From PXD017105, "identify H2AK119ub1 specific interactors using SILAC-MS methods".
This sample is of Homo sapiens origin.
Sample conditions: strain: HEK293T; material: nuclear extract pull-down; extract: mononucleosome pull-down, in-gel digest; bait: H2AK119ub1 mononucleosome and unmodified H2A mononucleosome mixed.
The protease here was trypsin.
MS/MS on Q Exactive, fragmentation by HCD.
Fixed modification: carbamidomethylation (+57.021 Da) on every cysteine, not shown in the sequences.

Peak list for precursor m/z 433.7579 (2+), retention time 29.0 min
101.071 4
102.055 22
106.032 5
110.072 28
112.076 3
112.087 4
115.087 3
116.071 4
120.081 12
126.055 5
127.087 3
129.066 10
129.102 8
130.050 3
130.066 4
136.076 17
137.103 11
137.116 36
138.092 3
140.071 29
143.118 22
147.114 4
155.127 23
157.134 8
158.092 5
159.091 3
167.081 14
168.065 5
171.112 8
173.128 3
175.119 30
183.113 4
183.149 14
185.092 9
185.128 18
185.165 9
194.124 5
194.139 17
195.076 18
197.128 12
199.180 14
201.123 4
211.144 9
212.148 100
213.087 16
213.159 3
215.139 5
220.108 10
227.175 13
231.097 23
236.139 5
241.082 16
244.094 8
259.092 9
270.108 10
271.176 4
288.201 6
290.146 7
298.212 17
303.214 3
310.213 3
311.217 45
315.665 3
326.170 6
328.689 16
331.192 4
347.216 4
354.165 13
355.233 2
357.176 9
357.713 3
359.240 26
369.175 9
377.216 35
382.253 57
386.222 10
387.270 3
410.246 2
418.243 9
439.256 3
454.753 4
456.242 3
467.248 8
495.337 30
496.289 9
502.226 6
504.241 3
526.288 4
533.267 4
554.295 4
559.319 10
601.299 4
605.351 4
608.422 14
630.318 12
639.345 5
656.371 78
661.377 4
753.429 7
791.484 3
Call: EELLAVGK(+8) (high)
Modified residues: a heavy SILAC label on K8
Theoretical neutral mass: 865.5000 Da
Precursor mass error: +1.4 ppm
Protein: Proliferation marker protein Ki-67 (MKI67, P46013)
Protein's organism: Homo sapiens
Precursor neutral mass: 865.501 Da
Order taken from the database: none
Assigned peaks: 155.127 y(1) | 212.148 y(2) | 311.217 y(3) | 382.253 y(4) | 495.337 y(5) | 608.422 y(6) | 259.092 b(2) | 137.116 y(1)-H2O | 194.139 y(2)-H2O | 241.082 b(2)-H2O | 354.165 b(3)-H2O | 467.248 b(4)-H2O | 102.055 a(1) | 231.097 a(2) | 298.212 int(LLA)